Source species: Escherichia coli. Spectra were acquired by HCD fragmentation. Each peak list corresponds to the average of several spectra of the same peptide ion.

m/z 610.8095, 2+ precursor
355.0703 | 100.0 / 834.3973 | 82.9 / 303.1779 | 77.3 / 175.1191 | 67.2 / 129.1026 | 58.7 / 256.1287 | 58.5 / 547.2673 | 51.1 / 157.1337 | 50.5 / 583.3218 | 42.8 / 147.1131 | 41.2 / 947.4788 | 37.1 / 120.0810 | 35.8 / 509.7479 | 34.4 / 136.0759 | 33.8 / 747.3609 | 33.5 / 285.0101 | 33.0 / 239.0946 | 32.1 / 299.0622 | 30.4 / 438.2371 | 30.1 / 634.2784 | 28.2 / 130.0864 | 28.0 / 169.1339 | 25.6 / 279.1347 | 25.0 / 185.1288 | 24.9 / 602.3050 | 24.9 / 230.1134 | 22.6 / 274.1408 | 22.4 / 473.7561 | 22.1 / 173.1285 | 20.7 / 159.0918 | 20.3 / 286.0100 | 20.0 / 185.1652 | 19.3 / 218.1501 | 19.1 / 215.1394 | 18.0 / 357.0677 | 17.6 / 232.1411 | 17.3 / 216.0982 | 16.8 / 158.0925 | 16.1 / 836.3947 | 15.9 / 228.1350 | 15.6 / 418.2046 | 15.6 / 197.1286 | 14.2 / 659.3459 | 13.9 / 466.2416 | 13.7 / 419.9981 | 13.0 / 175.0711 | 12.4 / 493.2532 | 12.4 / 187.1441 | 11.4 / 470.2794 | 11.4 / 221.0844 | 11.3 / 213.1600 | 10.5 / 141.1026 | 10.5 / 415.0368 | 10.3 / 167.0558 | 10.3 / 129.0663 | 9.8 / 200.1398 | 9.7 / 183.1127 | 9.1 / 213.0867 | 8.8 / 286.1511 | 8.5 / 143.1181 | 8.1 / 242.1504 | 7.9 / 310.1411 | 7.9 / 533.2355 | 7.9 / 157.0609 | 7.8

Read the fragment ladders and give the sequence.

Precursor m/z 610.8095, charge 2+, neutral mass 1219.604 Da.

y series, read from the C-terminus, beginning at water plus a proton (19.018):
y1 175.1191: +156.1013 = R
y2 303.1779: +128.0588 = Q
y3 418.2046: +115.0267 = D
y4 533.2355: +115.0309 = D
y5 634.2784: +101.0429 = T
y6 747.3609: +113.0825 = L/I
y7 834.3973: +87.0364 = S
y8 947.4788: +113.0815 = L/I
MH+ exceeds the last y ion by 273.13, corresponding to a gap that this step does not resolve

b ions in order from the N-terminus, measured from a proton (1.007):
b2 175.0711: +174.0638 = a gap consistent with A + C, or S + S
b3 274.1408: +99.0697 = V

The steps fix <174.0638>VLSLTDDQR, where a mass stands for residues that they leave open. L is written for L/I.

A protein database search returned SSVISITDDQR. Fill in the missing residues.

SS weighs 174.064, for the gap of 174.0638.
Peptide mass: 1219.604 Da (calculated).

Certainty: confident
Fragment matches:
175.1191,y1+
303.1779,y2+
418.2046,y3+
533.2355,y4+
634.2784,y5+
747.3609,y6+
834.3973,y7+
947.4788,y8+
175.0711,b2+
274.1408,b3+
158.0925,y1-NH3+
286.1511,y2-NH3+
157.0609,b2-H2O+
256.1287,b3-H2O+